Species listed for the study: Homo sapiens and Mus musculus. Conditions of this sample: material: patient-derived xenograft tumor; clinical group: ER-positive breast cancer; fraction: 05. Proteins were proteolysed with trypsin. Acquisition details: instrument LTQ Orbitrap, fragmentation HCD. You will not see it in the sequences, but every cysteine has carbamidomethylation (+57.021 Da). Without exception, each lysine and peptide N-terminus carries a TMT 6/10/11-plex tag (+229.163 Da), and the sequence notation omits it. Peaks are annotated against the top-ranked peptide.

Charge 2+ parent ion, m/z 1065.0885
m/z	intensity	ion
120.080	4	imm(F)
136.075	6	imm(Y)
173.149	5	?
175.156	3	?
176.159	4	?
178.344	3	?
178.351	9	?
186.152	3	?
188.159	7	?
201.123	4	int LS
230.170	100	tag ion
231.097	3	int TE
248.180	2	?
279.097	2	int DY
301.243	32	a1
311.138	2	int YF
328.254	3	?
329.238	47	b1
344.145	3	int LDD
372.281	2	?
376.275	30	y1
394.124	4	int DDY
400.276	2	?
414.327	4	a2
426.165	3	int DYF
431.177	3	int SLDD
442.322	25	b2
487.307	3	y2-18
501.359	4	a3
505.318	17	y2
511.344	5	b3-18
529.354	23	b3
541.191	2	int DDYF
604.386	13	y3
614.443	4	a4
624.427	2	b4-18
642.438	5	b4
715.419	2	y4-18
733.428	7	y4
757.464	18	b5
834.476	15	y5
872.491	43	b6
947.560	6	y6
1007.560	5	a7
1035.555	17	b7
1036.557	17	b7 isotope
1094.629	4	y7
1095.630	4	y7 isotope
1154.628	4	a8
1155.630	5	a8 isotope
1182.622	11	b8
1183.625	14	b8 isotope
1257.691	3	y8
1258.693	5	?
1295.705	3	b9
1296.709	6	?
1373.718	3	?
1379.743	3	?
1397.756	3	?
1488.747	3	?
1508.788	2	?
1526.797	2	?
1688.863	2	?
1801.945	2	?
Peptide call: VLSLDDYFITEVEK
Estimated confidence: high
Lower-ranked matches: none close
Modified residues: only the fixed ones
Theoretical neutral mass: 2128.1709 Da
Share of listed intensity explained: 88%
Backbone bonds with an ion: 13 of 13
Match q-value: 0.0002